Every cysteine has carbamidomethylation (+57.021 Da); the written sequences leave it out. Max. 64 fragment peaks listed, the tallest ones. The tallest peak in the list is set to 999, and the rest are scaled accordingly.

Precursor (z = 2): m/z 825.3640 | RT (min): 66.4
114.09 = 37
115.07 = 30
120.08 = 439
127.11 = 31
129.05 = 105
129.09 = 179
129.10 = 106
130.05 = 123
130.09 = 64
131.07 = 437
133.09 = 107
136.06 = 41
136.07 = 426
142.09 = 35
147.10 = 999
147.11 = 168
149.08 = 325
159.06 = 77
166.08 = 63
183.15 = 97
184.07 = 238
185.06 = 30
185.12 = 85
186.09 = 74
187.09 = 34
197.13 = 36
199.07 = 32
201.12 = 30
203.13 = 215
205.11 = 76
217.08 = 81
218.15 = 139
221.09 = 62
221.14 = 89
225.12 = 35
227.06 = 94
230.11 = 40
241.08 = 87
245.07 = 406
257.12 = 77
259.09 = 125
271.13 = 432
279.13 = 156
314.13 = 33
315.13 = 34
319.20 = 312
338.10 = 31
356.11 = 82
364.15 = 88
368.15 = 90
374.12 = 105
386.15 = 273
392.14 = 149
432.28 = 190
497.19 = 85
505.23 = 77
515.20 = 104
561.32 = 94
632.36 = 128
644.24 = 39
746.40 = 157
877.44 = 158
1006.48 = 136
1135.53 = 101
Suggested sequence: [+27.9949]-LEDEEEMNAELTAK
Chance of being right: 80%
What each peak is:
- 147.11: y1
- 218.15: y2
- 319.20: y3
- 432.28: y4
- 561.32: y5
- 632.36: y6
- 746.40: y7
- 877.44: y8
- 1006.48: y9
- 1135.53: y10
- 142.09: b1
- 271.13: b2
- 386.15: b3
- 515.20: b4
- 644.24: b5
- 129.10: y1-H2O
- 130.09: y1-NH3
- 201.12: y2-NH3
- 368.15: b3-H2O
- 497.19: b4-H2O
- 114.09: a1
- 315.13: int NAE
- 356.11: int EDE-H2O
- 374.12: int EDE

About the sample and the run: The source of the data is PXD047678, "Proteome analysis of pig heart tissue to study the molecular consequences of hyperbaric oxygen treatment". Sample species: Sus scrofa domesticus. The study asks whether oxygen availability controls OXPHOS enzyme assembly and activity in subsarcolemmal and interfibrillar cardiac mitochondria. Piglets were ventilated under normobaric (control) or hyperbaric hyperoxic (HBO) conditions for 240 min. This dataset is a full tissue proteome of heart tissue, split into a Triton-insoluble myofilament pellet and a soluble supernatant, used to check for general tissue remodeling. Sample conditions: material: heart tissue (left ventricle); treatment: control (normobaric ventilation); extract: Triton X-100 soluble supernatant. Digestion was done with trypsin. Spectra were recorded on Q Exactive using HCD fragmentation.